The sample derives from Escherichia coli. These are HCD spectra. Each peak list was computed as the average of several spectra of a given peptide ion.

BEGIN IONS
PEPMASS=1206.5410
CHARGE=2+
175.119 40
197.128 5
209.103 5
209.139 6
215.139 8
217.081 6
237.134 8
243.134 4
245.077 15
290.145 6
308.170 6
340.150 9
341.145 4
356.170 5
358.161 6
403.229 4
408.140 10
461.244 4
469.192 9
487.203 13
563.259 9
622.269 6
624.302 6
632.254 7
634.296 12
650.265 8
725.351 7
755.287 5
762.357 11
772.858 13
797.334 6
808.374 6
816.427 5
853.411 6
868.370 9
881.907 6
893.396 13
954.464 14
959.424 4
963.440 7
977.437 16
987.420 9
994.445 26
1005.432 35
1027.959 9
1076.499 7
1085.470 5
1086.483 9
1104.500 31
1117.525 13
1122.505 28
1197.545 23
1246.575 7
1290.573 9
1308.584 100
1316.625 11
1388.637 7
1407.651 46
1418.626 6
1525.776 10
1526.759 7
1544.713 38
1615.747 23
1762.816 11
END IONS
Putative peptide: EIDEYFAHVWQTMQAC[Carbamidomethyl]IDR (confident)
Bond coverage: 17 of 18
From protein: L-serine dehydratase 1 (sdaA, P16095)
Residues: 204-222
Protein's organism: Escherichia coli
Order not shown by the fragments: E1-I2
Assigned peaks: 175.119 is y1, 290.145 is y2, 403.229 is y3, 563.259 is y4, 634.296 is y5, 762.357 is y6, 893.396 is y7, 994.445 is y8, 1122.505 is y9, 1308.584 is y10, 1407.651 is y11, 1544.713 is y12, 772.858 is y12++, 1615.747 is y13, 808.374 is y13++, 1762.816 is y14, 881.907 is y14++, 963.440 is y15++, 1027.959 is y16++, 1085.470 is y17++, 243.134 is b2, 358.161 is b3, 487.203 is b4, 650.265 is b5, 797.334 is b6, 868.370 is b7, 1005.432 is b8, 1104.500 is b9, 1290.573 is b10, 1418.626 is b11, 340.150 is b3-H2O, 469.192 is b4-H2O, 632.254 is b5-H2O, 987.420 is b8-H2O, 1086.483 is b9-H2O, 215.139 is a2, 622.269 is a5, 977.437 is a8, 1076.499 is a9, 1197.545 is parent-H2O++, 209.103 is internal-AH, 209.139 is internal-HV-CO, 217.081 is internal-DE-CO, 237.134 is internal-HV, 245.077 is internal-DE, 308.170 is internal-AHV, 356.170 is internal-FAH, 408.140 is internal-DEY